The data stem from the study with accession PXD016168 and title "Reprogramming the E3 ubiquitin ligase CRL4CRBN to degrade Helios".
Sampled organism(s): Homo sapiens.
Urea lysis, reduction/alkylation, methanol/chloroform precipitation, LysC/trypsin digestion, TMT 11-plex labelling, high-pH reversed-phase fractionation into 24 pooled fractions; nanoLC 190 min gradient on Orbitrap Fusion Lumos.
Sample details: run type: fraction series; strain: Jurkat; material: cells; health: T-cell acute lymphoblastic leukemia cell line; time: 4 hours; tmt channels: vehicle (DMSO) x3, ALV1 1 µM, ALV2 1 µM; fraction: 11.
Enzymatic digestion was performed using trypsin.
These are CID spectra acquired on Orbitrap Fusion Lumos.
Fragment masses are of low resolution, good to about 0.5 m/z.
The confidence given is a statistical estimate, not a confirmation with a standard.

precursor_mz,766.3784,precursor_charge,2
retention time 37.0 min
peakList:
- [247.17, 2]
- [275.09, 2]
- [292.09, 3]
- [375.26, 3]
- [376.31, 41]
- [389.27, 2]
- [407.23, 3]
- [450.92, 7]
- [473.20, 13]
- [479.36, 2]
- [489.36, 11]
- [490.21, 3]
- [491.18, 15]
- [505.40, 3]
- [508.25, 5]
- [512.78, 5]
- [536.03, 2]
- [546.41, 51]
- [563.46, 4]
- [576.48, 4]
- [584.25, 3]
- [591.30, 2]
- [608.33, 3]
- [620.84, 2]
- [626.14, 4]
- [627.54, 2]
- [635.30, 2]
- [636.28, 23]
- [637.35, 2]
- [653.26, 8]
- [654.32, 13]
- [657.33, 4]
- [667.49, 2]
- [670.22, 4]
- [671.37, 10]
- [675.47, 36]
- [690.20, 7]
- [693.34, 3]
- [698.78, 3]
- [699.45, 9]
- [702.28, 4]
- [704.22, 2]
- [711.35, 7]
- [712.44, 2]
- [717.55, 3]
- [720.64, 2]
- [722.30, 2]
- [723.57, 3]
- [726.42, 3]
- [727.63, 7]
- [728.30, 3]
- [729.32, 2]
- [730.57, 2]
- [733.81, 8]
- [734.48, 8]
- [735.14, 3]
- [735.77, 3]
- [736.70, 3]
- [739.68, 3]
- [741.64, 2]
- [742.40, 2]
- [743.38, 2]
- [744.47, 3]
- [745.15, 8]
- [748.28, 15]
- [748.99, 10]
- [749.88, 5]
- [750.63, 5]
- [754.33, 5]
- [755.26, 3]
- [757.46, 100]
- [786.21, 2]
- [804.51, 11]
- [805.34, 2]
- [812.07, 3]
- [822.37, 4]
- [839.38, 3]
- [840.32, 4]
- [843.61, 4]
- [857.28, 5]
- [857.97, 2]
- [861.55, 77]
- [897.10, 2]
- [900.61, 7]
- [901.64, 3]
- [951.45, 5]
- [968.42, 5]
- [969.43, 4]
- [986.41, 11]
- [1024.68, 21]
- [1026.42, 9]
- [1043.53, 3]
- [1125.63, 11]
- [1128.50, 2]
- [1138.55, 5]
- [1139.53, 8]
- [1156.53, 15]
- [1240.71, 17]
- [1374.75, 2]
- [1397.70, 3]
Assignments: b2 292.09; y1 376.31; b3 407.23; y2 489.36; b4-NH3 491.18; b4 508.25; y7^2+ 512.78; y3 546.41; y9^2+ 620.84; b5-H2O 653.26; b5-NH3 654.32; b5 671.37; y4 675.47; b6-NH3 711.35; b6-NH3 iso1 712.44; b6 728.30; p-H2O^2+ 757.46; y5 804.51; y5 iso1 805.34; b7-H2O 839.38; b7-NH3 840.32; y6-H2O 843.61; b7 857.28; y6 861.55; b8-H2O 968.42; b8 986.41; y7 1024.68; b9-NH3 1026.42; b9 1043.53; y8 1125.63; b10-H2O 1138.55; b10-NH3 1139.53; b10 1156.53; y9 1240.71
Putative peptide: QYDTYGEEGLK(+229.16)
Confidence: confident
Other possibilities: -
PTMs: a TMT 6/10/11-plex tag on K11
Mass error: +1.1 ppm
Matched intensity: 66%
Bond coverage: 9 of 10
Protein: DnaJ homolog subfamily B member 11 (DNAJB11, Q9UBS4)
Taxon: Homo sapiens
Observed mass: 1530.742 Da
Stretches of unproven order: Q1-Y2